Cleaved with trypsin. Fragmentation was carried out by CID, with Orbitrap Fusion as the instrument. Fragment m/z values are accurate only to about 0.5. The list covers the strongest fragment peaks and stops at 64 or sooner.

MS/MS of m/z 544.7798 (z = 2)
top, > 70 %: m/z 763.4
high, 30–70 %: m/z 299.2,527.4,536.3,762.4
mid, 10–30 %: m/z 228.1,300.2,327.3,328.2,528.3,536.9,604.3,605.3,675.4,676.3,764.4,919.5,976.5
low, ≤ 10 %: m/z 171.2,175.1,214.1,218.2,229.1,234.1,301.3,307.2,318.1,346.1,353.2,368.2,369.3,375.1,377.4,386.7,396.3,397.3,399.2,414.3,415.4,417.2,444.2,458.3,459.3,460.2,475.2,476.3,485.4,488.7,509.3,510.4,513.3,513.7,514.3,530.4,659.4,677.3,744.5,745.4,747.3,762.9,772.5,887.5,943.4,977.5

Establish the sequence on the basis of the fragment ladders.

Neutral precursor mass: 1087.545 Da, from m/z 544.7798 at charge 2+.

y series | from C-terminus | start H2O + H+ (19.018):
y2 218.2: +199.2 = a gap, perhaps A + K/Q
y3 346.1: +127.9 = K/Q
y4 475.2: +129.1 = E
y5 604.3: +129.1 = E
y6 675.4: +71.1 = A
y7 762.4: +87.0 = S
Gap between the last y ion and the whole peptide (MH+): 326.2 = possibly Y + Y

Starting from a proton (1.007), the b series reads from the N-terminus:
b2 171.2: +170.2 = a gap, perhaps A + V, or G + L/I
b3 228.1: +56.9 = G
b4 327.3: +99.2 = V
b5 414.3: +87.0 = S
b6 485.4: +71.1 = A

Result: [170.2]GVSAEE(K/Q)[199.2], incomplete where a mass is shown.

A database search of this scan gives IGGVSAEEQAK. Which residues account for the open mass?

170.2 Da is IG, whose residues add up to 170.106.
199.2 Da is AK, whose residues add up to 199.132.
Total: 1087.551 Da calculated, 1087.545 Da from the precursor.

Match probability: 0.99
Fragment ions: 171.2 [b2], 218.2 [y2], 228.1 [b3], 299.2 [a4], 327.3 [b4], 346.1 [y3], 396.3 [b5-H2O], 414.3 [b5], 458.3 [y4-NH3], 460.2 [y9^2], 475.2 [y4], 485.4 [b6], 604.3 [y5], 675.4 [y6], 745.4 [y7-NH3], 762.4 [y7]